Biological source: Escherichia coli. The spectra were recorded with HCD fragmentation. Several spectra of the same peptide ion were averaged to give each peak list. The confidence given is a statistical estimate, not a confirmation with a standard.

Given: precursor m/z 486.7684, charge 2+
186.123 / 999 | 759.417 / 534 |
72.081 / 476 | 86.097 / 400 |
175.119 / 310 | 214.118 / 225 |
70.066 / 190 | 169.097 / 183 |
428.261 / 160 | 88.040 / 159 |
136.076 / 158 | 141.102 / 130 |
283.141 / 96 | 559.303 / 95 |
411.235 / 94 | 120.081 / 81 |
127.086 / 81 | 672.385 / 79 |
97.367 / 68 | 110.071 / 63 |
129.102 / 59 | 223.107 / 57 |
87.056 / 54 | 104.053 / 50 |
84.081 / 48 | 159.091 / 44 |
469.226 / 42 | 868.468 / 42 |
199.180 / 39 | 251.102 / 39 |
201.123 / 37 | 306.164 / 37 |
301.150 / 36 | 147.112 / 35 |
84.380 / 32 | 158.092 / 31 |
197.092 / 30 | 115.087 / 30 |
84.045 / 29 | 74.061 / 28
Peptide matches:
  NVSLMPGVR	secure
PTMs: none
Monoisotopic mass: 971.5222 Da
Organism: Escherichia coli
Order not shown by the fragments: N1-V2, P6-V8
Fragment assignments: {"a2": 186.123, "y7": 759.417, "immonium V": 72.081, "immonium L/I": 86.097, "y1": 175.119, "b2": 214.118, "immonium P": 70.066, "y4": 428.261, "b3-18": 283.141, "y5": 559.303, "y4-17": 411.235, "y6": 672.385, "a1": 87.056, "immonium M": 104.053, "int. SL": 201.123, "b3": 301.150, "y1-17": 158.092, "b2-17": 197.092}